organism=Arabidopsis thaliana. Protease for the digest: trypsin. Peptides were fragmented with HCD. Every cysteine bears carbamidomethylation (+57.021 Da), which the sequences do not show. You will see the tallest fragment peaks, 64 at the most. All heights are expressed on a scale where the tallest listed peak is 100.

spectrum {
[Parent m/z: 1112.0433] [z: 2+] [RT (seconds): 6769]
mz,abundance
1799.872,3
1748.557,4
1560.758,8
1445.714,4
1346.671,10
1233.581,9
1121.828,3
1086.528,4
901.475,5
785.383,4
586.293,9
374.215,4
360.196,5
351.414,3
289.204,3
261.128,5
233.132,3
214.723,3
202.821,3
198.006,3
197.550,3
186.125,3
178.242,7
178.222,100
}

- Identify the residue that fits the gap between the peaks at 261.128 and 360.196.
  Observed difference: 99.068. Matching residue: valine (V). Residue mass: 99.068.

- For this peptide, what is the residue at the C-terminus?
  Arginine, written R.

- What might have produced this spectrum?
  M[+15.9949]LVGM[+15.9949]VDVIFSDVAQPDQAR
Est. probability: 99%

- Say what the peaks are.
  {"233.132": "a2+", "261.128": "b2+", "360.196": "b3+", "374.215": "y3+", "586.293": "y5+", "785.383": "y7+", "1086.528": "y10+", "1233.581": "y11+", "1346.671": "y12+", "1445.714": "y13+", "1560.758": "y14+"}

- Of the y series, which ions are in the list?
  y3, y5, y7, y10, y11, y12, y13 and y14.

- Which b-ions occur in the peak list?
  b2 and b3.

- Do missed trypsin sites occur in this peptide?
  No missed cleavages.

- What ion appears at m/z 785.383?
  The signal at m/z 785.383 is annotated y7+: the last 7 residues (AQPDQAR), charge 1+.